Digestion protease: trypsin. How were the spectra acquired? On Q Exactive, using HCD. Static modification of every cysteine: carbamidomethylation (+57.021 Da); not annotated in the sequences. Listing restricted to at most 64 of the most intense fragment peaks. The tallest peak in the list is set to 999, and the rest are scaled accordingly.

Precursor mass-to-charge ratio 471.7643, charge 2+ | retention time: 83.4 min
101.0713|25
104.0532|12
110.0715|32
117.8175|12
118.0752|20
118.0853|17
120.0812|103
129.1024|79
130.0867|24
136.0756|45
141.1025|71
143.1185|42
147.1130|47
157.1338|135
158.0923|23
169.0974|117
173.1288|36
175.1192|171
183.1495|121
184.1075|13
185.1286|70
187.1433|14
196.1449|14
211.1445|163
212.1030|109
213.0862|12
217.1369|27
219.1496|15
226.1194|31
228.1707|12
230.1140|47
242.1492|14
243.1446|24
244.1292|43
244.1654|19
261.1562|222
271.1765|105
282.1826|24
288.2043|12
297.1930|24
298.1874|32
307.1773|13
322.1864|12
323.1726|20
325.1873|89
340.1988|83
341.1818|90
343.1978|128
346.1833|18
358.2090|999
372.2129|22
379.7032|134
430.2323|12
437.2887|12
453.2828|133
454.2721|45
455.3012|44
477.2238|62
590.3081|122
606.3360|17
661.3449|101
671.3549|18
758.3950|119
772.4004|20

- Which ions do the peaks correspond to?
  y(1) (175.1192), y(3) (346.1833), y(4) (477.2238), y(5) (590.3081), y(6) (661.3449), y(7) (758.3950), y(7)²⁺ (379.7032), b(2) (185.1286), b(3) (282.1826), y(1)-NH3 (158.0923), a(2) (157.1338), M immonium (104.0532)

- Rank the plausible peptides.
  1) AIPAIMNGR (very high, 99%)

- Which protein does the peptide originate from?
  Probable ATP-dependent RNA helicase DDX46 (DDX46, E1BSC0, Gallus gallus), residues 406 to 414.

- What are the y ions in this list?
  y1, y3, y4, y5, y6 and y7.

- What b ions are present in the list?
  b2 and b3.